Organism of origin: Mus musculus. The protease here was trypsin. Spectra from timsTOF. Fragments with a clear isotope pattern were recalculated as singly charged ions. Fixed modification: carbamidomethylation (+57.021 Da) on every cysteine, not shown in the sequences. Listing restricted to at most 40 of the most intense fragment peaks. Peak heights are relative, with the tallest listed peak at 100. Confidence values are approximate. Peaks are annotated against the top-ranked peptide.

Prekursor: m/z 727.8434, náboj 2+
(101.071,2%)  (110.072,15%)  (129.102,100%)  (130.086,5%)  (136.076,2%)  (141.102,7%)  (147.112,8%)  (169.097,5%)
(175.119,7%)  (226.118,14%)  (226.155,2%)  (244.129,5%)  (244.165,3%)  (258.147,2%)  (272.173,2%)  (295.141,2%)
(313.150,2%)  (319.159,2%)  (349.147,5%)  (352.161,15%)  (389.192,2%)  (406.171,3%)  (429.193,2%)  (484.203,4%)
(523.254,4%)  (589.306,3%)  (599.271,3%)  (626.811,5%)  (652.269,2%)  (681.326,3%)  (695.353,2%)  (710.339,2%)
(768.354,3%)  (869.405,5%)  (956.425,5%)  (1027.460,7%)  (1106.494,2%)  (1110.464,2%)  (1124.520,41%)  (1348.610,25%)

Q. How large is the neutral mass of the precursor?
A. From (m/z − 1.00728) × 2 we get 1453.672 Da.

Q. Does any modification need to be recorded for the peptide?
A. None.

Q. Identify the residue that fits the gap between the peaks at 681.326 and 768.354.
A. The gap equals 87.028 and corresponds to serine (S), which has a residue mass of 87.032.

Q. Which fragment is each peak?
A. 147.112 = y1 +K | 319.159 = y3 +GD | 523.254 = y5 +GF | 681.326 = y7 +GT | 768.354 = y8 +S | 869.405 = y9 +T | 956.425 = y10 +S | 1027.460 = y11 +A | 1124.520 = y12 +P | 626.811 = y13(2+) +K | 129.102 = y1-H2O | 130.086 = y1-NH3 | 244.129 = y2-H2O | 1106.494 = y12-H2O | 313.150 = b3-H2O

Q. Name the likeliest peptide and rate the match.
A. SDKPASTSGTGFGDK
How sure: very strong, 99%

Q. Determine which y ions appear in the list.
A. y1, y3, y5, y7, y8, y9, y10, y11, y12 and y13.

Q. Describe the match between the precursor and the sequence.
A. The calculated value is m/z 727.8415, and the resulting error is +2.6 ppm.